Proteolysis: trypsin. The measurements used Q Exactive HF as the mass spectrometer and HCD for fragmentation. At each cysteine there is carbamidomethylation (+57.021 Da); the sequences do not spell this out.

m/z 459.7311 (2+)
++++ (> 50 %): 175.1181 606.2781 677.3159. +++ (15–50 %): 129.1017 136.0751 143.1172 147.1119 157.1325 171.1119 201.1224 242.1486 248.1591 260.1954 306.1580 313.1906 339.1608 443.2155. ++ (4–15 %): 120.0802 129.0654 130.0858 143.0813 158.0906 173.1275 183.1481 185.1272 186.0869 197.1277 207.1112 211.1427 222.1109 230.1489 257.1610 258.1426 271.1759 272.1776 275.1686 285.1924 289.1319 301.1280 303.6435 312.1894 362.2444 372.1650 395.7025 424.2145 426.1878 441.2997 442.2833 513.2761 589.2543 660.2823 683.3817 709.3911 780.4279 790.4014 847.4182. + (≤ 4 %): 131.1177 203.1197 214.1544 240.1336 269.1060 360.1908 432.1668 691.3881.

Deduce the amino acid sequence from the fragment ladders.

The precursor sits at m/z 459.7311 with charge 2+, so the neutral mass is 917.448 Da.

y ladder, starting at 19.018 for water plus a proton, read from the C-terminus:
y1 175.1181: +156.1003 = R
y2 306.1580: +131.0399 = M
y3 443.2155: +137.0575 = H
y4 606.2781: +163.0626 = Y
y5 677.3159: +71.0378 = A
y6 790.4014: +113.0855 = L/I
y7 847.4182: +57.0168 = G
Taking the last y ion from MH+ leaves 71.04 = A

b-ion ladder, read starting at the N-terminus, from a single proton (1.007):
b ion 129.0654: +128.0581 = a gap (could be Q, or A + G, in either order)
b ion 242.1486: +113.0832 = L/I

Assigned peptide AGLAYHMR, theoretical mass 917.454 Da. The mass differences alone cannot distinguish L from I.

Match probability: 99%
Explained peaks: b2 = 129.0654, immonium Y = 136.0751, internal-GL-28 = 143.1172, internal-LA-28 = 157.1325, y1-17 = 158.0906, internal-GL = 171.1119, y1 = 175.1181, internal-LA = 185.1272, a3 = 214.1544, b3 = 242.1486, internal-HM = 269.1060, y2-17 = 289.1319, internal-YH = 301.1280, y4^2 = 303.6435, y2 = 306.1580, y5^2 = 339.1608, internal-AYH = 372.1650, y6^2 = 395.7025, y7^2 = 424.2145, y3-17 = 426.1878, internal-YHM = 432.1668, y3 = 443.2155, y4-17 = 589.2543, y4 = 606.2781, y5-17 = 660.2823, y5 = 677.3159, y6 = 790.4014, y7 = 847.4182